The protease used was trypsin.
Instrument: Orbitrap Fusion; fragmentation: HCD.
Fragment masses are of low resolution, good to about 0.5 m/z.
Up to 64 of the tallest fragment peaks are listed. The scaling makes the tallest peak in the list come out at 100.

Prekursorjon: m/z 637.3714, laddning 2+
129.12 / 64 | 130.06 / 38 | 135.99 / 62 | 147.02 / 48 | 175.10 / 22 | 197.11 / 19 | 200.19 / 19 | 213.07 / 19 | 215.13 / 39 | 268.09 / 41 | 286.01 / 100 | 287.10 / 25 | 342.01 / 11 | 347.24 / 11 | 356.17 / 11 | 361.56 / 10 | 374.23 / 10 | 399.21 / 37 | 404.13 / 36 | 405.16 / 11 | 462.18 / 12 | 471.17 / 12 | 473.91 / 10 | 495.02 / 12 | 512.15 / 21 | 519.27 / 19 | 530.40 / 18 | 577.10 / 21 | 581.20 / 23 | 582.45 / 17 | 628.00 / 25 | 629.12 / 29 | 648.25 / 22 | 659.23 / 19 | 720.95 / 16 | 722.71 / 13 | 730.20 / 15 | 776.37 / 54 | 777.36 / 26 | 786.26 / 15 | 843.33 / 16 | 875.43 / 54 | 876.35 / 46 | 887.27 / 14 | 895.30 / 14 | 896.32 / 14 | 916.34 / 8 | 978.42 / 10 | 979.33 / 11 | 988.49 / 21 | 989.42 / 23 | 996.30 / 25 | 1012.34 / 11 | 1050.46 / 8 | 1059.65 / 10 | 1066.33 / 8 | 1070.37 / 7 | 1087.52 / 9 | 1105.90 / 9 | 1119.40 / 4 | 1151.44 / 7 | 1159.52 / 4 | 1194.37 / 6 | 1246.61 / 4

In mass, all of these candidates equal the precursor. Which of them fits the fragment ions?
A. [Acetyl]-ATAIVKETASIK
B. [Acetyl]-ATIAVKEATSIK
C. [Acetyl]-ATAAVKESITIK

Result: A, [Acetyl]-ATAIVKETASIK. Per candidate, the matched b and y ions number 14 for A, 12 for B and 10 for C.

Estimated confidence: 0.99
Fragment matches: 286.01: b3; 129.12: y1-H2O; 875.43: y8; 776.37: y7; 147.02: y1; 268.09: b3-H2O; 215.13: b2; 399.21: b4; 777.36: y7 M+1; 648.25: y6; 988.49: y9; 197.11: b2-H2O; 519.27: y5; 530.40: y10²⁺; 495.02: y9²⁺; 347.24: y3; 1059.65: y10